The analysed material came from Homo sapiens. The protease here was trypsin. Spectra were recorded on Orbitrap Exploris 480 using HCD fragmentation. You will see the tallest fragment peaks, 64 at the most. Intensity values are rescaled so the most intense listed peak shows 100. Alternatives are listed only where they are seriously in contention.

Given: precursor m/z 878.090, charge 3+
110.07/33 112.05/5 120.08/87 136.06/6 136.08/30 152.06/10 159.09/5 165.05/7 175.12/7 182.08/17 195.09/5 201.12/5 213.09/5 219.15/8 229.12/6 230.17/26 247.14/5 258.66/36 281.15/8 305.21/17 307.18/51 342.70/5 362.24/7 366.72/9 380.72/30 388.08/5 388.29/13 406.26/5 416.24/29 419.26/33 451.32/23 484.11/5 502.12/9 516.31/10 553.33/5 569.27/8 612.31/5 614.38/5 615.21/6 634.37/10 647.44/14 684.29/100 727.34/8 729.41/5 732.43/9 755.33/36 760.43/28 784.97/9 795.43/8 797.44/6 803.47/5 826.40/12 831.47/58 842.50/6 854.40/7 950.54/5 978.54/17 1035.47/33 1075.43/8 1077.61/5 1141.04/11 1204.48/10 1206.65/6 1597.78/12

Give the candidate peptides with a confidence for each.
[+304.2071]-GGPPFAFVEFEDPRDAEDAVY
Chance of being right: 0.99

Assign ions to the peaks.
ion	m/z
y1	182.08
y2	281.15
y9	1035.47
b1	362.24
b2	419.26
b3	516.31
b5	760.43
b6	831.47
b7	978.54
b8	1077.61
b9	1206.65
b12	1597.78
b18²⁺	1141.04
a5	732.43
a6	803.47
a7	950.54
PRDAE internal	569.27
PRDAED internal	684.29
imm(F)	120.08
imm(Y)	136.08
cleaved tag	305.21

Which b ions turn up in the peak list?
b1, b2, b3, b5, b6, b7, b8, b9, b12 and b18.

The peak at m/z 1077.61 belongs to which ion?
The signal at m/z 1077.61 corresponds to b8, namely the first 8 residues (GGPPFAFV), charge 1+.

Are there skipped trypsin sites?
No cut occurred after R14, so the count is 1.